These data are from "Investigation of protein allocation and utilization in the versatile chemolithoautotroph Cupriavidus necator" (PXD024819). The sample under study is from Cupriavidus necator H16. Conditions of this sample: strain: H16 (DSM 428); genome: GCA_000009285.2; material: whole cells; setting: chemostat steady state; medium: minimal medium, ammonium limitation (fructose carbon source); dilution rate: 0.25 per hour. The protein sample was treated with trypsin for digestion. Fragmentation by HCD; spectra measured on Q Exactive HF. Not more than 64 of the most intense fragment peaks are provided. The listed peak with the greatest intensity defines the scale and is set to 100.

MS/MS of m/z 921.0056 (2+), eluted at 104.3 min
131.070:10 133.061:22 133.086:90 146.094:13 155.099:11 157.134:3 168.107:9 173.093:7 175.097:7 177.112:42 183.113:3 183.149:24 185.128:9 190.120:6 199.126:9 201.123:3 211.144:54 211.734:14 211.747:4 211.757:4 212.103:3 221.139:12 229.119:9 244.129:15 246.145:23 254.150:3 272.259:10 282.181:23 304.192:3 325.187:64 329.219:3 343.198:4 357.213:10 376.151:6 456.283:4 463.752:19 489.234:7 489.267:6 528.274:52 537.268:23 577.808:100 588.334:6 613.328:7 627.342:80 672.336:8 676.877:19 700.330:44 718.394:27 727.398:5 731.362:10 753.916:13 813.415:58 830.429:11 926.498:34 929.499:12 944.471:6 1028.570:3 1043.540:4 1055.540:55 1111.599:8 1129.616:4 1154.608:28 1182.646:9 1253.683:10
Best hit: (+26)-LANPDYLIEVVVTAALN
Confidence in the match: fairly confident, 90%
Next best: nothing close
Calculated monoisotopic mass: 1839.9982 Da
Observed mass: 1839.997 Da
Fragment ions:
133.061	y1
183.149	a2
211.144	b2
229.119	y2-17
244.129	TAA internal
246.145	y2
325.187	b3
343.198	VTAA internal
357.213	TAAL internal
376.151	PDY internal
489.234	PDYL internal
489.267	y5
537.268	b5
588.334	y6
672.336	a6
700.330	b6
731.362	PDYLIE internal
813.415	b7
926.498	b8
1055.540	b9
1154.608	b10
1253.683	b11